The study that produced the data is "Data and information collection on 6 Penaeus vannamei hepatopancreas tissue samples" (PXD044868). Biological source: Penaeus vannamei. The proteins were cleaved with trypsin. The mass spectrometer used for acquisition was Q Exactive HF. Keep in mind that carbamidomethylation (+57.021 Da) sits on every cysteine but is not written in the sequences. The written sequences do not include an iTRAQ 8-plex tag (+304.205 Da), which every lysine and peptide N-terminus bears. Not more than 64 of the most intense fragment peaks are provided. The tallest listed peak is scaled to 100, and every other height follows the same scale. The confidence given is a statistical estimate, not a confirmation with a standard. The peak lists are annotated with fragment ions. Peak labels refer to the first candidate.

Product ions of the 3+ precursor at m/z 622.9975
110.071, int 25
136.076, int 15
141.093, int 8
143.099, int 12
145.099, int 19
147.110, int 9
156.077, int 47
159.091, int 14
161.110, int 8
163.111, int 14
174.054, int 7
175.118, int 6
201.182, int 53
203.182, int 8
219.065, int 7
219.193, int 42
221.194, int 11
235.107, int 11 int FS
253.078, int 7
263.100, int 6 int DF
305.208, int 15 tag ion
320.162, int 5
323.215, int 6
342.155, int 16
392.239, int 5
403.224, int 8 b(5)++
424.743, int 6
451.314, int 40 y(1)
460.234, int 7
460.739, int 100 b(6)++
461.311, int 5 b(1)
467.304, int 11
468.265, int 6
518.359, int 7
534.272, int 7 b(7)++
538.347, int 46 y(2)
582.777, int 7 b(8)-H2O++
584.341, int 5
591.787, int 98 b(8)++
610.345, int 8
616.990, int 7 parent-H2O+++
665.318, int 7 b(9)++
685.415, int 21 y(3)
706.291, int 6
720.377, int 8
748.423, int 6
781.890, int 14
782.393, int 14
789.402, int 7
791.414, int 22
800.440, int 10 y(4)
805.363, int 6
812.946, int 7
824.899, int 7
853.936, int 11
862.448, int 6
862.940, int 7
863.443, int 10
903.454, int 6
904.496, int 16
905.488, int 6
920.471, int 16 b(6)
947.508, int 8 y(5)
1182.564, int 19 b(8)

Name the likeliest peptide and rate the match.
1. RGTGEDFDFSK	0.99